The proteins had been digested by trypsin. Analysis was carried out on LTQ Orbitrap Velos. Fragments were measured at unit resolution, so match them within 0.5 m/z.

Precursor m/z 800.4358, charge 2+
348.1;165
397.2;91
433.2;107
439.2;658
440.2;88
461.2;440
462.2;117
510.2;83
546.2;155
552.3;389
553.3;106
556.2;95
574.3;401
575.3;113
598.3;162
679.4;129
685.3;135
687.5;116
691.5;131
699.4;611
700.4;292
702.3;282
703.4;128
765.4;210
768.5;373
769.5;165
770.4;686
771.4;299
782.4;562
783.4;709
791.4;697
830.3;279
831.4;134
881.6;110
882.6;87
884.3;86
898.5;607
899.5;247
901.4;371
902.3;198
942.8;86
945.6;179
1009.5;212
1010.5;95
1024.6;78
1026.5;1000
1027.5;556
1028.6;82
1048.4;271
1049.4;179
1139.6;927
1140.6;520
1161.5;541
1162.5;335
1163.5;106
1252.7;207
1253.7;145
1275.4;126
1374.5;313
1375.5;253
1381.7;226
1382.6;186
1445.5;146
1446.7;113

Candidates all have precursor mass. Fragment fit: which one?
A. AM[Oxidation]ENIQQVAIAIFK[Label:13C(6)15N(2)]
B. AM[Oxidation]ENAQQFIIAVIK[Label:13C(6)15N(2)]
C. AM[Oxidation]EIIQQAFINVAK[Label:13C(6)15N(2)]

Option: C; peptide: AM[Oxidation]EIIQQAFINVAK[Label:13C(6)15N(2)].

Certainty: 99%
Peaks accounted for:
  348.1 b3
  433.2 a4
  439.2 y4
  440.2 y4 M+1
  461.2 b4
  462.2 b4 M+1
  546.2 a5
  552.3 y5
  553.3 y5 M+1
  556.2 b5-H2O
  574.3 b5
  575.3 b5 M+1
  685.3 b6-NH3
  691.5 y12^2+
  699.4 y6
  700.4 y6 M+1
  702.3 b6
  703.4 b6 M+1
  770.4 y7
  771.4 y7 M+1
  791.4 parent-H2O^2+
  830.3 b7
  831.4 b7 M+1
  884.3 b8-NH3
  898.5 y8
  899.5 y8 M+1
  901.4 b8
  902.3 b8 M+1
  1009.5 y9-NH3
  1010.5 y9-NH3 M+1
  1026.5 y9
  1027.5 y9 M+1
  1048.4 b9
  1049.4 b9 M+1
  1139.6 y10
  1140.6 y10 M+1
  1161.5 b10
  1162.5 b10 M+1
  1252.7 y11
  1253.7 y11 M+1
  1275.4 b11
  1374.5 b12
  1375.5 b12 M+1
  1381.7 y12
  1382.6 y12 M+1
  1445.5 b13
  1446.7 b13 M+1